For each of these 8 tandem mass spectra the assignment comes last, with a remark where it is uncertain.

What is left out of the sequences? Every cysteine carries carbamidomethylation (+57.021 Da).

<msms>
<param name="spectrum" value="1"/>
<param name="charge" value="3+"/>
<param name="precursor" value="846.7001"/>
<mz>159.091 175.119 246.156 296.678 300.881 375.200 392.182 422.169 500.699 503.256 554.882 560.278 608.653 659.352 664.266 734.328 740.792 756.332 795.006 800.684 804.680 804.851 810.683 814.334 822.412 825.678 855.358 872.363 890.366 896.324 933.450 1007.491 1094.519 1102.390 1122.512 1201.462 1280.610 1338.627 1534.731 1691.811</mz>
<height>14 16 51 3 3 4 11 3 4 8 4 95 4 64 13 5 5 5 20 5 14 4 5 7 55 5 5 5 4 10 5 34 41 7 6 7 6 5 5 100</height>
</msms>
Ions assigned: none made
Possible identities: no confident match

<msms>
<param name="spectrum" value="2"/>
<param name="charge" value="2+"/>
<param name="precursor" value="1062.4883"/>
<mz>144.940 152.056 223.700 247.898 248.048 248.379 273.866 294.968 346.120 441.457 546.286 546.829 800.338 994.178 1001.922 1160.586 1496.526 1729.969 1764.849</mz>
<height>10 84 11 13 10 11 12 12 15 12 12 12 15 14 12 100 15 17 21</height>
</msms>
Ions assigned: none made
Possible identities: none found

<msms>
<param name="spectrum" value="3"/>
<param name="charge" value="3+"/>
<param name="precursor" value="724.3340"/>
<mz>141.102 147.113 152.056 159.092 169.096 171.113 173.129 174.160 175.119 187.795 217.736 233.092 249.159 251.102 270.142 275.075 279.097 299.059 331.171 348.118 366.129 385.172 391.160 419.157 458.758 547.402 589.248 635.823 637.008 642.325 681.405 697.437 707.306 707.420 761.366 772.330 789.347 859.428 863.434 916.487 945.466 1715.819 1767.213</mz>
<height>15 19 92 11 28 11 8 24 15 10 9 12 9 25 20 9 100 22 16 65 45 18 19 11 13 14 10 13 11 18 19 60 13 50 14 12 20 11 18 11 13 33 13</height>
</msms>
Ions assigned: none made
Possible identities: unknown

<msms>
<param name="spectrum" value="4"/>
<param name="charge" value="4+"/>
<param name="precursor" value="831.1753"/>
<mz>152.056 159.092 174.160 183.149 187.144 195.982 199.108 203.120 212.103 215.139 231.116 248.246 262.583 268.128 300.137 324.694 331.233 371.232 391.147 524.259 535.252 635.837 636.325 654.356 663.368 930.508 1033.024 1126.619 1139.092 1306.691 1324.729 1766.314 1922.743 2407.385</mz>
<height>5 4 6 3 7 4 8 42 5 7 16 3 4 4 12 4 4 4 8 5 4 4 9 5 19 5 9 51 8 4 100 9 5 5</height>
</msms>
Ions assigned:
y3 +LAK	331.233
y8	930.508
y10 +PV	1126.619
y12 +PT	1324.729
b2 +MV	231.116
b3 +C	391.147
y12-NH3++	654.356
a2	203.120
internal PT	199.108
Possible identities:
* MVCAVCSLHQLVNSPTSIPTPVYVAHELAK, 0.60
* other, 0.40

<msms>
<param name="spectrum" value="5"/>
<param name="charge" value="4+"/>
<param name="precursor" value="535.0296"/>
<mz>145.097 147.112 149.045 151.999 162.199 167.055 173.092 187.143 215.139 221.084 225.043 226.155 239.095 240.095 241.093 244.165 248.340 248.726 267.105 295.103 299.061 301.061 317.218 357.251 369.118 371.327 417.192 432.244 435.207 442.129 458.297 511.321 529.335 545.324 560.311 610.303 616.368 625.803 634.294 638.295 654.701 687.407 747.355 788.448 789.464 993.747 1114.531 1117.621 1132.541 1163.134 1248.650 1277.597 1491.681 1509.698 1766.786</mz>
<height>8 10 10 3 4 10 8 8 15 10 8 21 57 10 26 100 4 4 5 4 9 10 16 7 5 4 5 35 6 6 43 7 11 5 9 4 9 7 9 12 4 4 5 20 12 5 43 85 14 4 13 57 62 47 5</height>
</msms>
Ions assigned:
y1 +K	147.112
y2 +P	244.165
y3 +L	357.251
y4 +T	458.297
y5 +A	529.335
b9	1132.541
b12 +YVD	1509.698
y2-H2O	226.155
y5-H2O	511.321
b5-H2O	638.295
b9-H2O	1114.531
b10-H2O	1277.597
b12-H2O	1491.681
a2	215.139
internal AT-CO	145.097
internal AT	173.092
Possible identities:
* ELFEHLPHEYVDVATLPK, 0.90
Matched intensity: 50%
Backbone bonds with an ion: 7 of 17
Taxon: Caenorhabditis elegans
Residues the ladder does not order: E1-E9, Y10-D12

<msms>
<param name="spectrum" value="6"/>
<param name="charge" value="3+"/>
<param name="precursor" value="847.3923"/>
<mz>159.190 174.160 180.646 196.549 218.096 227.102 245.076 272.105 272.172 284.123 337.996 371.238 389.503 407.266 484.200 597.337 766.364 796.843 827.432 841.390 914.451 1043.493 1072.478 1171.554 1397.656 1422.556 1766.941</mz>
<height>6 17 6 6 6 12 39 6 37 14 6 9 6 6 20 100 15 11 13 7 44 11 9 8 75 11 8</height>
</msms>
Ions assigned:
y2 +PR	272.172
y3 +V	371.238
y5 +PE	597.337
y7 +TE	827.432
y8 +S	914.451
y9 +E	1043.493
y11 +GA	1171.554
y13 +PE	1397.656
b2 +DE	245.076
b10	1072.478
parent-H2O+++	841.390
internal PE	227.102
internal PEG	284.123
internal PEGAE	484.200
Possible identities:
* DELAGETENIAPEGAESTEPEVPR, 0.90
Matched intensity: 78%
Backbone bonds with an ion: 10 of 23
Taxon: Caenorhabditis elegans
Residues the ladder does not order: D1-E2, L3-I10, P12-E13, G14-A15, T18-E19, P20-E21, P23-R24

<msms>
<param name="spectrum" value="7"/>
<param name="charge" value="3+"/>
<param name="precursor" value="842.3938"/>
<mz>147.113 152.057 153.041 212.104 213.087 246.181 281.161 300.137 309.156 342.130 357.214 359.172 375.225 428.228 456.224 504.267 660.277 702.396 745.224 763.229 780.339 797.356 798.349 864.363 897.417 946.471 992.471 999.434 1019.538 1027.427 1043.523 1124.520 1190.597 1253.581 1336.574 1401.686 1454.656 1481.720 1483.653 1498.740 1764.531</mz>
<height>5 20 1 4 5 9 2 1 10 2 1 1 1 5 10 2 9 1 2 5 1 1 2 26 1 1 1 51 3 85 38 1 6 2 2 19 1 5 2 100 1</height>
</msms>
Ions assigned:
y1 +K	147.113
y2 +V	246.181
y3 +E	375.225
y4 +E	504.267
y6 +VV	702.396
y8 +ED	946.471
y9 +P	1043.523
y10 +F	1190.597
y12 +PN	1401.686
y13 +P	1498.740
b5	660.277
b7 +FG	864.363
b8 +Y	1027.427
y3-H2O	357.214
y13-NH3	1481.720
a8	999.434
internal PN	212.104
internal PPN	309.156
internal PED	342.130
internal PNF	359.172
internal PPNF	456.224
Possible identities:
* REMQDFGYPPNFPEDVVEEVK, 0.99
Matched intensity: 87%
Backbone bonds with an ion: 12 of 20
Taxon: Caenorhabditis elegans
Residues the ladder does not order: R1-D5, F6-G7, P10-N11, E14-D15

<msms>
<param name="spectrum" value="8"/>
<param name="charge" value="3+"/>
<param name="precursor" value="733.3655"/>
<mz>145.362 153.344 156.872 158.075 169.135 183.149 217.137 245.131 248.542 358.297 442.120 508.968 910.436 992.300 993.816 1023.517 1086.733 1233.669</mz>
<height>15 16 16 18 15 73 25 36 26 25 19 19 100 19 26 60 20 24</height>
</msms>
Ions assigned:
y7	910.436
y8 +L	1023.517
y10 +PI	1233.669
b2 +LM	245.131
a2	217.137
Possible identities:
* LMLTQMSCPILGDTIYWR, 0.60
* other, 0.40

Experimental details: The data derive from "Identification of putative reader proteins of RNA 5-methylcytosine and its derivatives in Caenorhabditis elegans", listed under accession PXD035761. The biological source of the sample is Caenorhabditis elegans. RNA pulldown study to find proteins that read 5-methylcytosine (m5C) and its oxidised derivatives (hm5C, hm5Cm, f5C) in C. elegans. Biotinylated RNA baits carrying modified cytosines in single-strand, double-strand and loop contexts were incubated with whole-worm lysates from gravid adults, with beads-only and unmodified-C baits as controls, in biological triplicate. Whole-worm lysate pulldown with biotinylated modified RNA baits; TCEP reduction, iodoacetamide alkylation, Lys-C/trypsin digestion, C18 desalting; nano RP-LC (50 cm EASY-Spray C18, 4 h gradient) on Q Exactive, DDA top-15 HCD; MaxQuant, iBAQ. Digestion enzyme: trypsin. Instrument = Q Exactive. Fragments with a clear isotope pattern were recalculated as singly charged ions.